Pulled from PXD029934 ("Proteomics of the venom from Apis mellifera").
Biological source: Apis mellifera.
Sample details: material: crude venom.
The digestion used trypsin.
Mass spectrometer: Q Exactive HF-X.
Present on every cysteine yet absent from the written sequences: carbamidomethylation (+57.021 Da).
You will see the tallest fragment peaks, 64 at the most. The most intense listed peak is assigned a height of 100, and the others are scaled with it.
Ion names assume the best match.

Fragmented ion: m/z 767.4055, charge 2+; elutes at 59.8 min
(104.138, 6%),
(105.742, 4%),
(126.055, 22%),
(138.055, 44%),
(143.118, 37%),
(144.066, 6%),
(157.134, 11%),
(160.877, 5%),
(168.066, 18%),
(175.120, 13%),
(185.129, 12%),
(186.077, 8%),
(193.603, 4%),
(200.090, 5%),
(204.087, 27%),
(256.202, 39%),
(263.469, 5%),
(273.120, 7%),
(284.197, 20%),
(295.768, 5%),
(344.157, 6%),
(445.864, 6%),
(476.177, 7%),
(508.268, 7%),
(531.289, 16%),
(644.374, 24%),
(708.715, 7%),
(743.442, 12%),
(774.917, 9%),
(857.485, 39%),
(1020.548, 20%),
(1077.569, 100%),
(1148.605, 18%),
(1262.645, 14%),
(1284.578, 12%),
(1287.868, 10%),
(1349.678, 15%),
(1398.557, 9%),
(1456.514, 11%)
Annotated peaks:
175.120	y1 +R
531.289	y4 +EQV
644.374	y5 +I
743.442	y6 +V
857.485	y7 +N
1020.548	y8 +Y
1077.569	y9 +G
1148.605	y10 +A
1262.645	y11 +N
1349.678	y12 +S
185.129	b2 +LA
157.134	a2
273.120	int(ASN)
344.157	int(ASNA)
Call: LASNAGYNVIEQVR
Certainty: 99%
Molecular formula: C66H108N20O22
Theoretical neutral mass: 1532.7947 Da
Precursor error: +1.1 ppm
Share of listed intensity explained: 48%
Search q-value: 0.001
From protein: Transferrin (Tsf1, Q86PH6)
Taxon: Apis mellifera
Observed mass: 1532.796 Da